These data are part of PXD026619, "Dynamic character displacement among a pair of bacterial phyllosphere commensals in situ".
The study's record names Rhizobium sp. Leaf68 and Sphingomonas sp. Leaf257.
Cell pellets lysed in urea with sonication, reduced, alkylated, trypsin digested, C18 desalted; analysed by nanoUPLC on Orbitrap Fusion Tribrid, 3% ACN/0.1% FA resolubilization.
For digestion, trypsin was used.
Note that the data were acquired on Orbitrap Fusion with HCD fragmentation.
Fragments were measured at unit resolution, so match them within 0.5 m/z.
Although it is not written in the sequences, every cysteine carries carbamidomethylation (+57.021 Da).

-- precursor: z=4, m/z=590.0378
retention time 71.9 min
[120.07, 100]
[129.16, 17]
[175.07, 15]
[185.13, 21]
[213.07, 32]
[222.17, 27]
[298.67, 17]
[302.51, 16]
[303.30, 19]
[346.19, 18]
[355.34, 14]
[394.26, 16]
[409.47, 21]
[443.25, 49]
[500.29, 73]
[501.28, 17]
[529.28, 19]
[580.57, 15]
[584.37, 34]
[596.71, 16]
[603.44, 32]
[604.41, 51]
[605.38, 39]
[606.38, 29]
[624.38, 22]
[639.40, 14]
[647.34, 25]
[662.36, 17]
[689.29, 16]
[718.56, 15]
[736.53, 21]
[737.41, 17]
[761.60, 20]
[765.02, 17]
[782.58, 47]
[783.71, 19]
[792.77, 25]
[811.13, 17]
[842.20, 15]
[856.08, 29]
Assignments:
175.07  y(1) +R
346.19  y(3) +NG
443.25  y(4) +P
222.17  y(4)^2+
500.29  y(5) +G
647.34  y(6) +F
639.40  y(12)^2+
761.60  y(14)^2+ +DE
811.13  y(15)^2+ +V
394.26  b(4)
624.38  b(6) +MV
782.58  b(15)^2+
856.08  b(16)^2+ +F
120.07  imm(F)
501.28  y(5) isotope
Call: KHGAMVLVDEAHSMGFFGPNGR - secure, 99%
Formula: C103H157N31O29S2
Calculated mass: 2356.1205 Da
Mass error: +0.7 ppm
Explained intensity: 47%
Bond coverage: 11 of 21
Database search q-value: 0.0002
Observed mass: 2356.122 Da
Residues the ladder does not order: K1-A4, M5-V6, D9-E10, A11-G15, N20-G21